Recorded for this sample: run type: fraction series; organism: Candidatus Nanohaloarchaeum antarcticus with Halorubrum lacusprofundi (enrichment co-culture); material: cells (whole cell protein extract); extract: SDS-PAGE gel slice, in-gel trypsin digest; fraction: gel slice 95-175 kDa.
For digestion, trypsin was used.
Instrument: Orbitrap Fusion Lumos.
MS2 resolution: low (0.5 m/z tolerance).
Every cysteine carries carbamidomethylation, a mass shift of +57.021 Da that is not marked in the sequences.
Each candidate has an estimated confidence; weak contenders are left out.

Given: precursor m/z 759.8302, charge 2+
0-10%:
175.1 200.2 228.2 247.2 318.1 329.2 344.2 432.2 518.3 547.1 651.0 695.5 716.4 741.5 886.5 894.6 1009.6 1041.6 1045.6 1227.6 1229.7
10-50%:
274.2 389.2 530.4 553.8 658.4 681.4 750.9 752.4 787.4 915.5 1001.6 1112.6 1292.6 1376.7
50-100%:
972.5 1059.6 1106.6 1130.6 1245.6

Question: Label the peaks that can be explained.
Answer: 175.1 y1, 518.3 y4, 681.4 y5, 752.4 y6, 915.5 y7, 972.5 y8, 1059.6 y9, 530.4 y9++, 1130.6 y10, 1245.6 y11, 1376.7 y12, 1001.6 b10, 1041.6 y9-H2O, 432.2 a5, 274.2 b3 or y2, 389.2 b4 or y3, 1112.6 y10-H2O or b11-H2O, 750.9 parent-H2O++

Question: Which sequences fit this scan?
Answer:
1) AAMDASGYAYEDVR: secure, 99%

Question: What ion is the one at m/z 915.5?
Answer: Assignment for m/z 915.5: y7, i.e. the last 7 residues (YAYEDVR), charge 1+.

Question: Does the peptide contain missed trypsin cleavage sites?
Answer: It has none.

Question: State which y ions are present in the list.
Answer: y1, y4, y5, y6, y7, y8, y9, y10, y11 and y12.